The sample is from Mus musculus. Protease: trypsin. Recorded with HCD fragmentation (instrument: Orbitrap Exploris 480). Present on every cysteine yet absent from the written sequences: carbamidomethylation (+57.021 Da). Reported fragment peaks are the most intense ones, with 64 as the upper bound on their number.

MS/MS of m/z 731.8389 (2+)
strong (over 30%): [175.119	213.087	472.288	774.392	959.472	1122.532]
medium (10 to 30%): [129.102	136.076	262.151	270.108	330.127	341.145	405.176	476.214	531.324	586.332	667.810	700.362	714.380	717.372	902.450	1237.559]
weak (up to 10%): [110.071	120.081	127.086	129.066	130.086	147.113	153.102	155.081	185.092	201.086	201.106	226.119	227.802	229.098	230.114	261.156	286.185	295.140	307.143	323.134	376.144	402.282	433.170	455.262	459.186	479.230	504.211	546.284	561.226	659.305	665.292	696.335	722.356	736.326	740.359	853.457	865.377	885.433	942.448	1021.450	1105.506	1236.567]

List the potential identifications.
AGPDYGQGMNPISR
Conf.: 99%

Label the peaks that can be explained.
959.472 y9
774.392 y7
175.119 y1
1122.532 y10
213.087 internal PD
472.288 y4
902.450 y8
270.108 internal GPD
1237.559 y11
586.332 y5
341.145 b4
476.214 a5
136.076 immonium Y
262.151 y2
667.810 y12^2
717.372 y6
942.448 y9-NH3
885.433 y8-NH3
185.092 internal PD-CO
226.119 b3
323.134 b4-H2O
561.226 b6
455.262 y4-NH3
433.170 internal GPDY
659.305 y12-NH3^2
504.211 b5
155.081 internal GP
127.086 internal GP-CO
1105.506 y10-NH3
129.066 b2

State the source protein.
Double-stranded RNA-binding protein Staufen homolog 2 (Stau2, Q8CJ67), residues 298 to 311.

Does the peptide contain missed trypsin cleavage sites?
Missed cleavages: none.

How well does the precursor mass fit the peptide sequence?
The theoretical m/z is 731.8408, which gives an error of -2.6 ppm.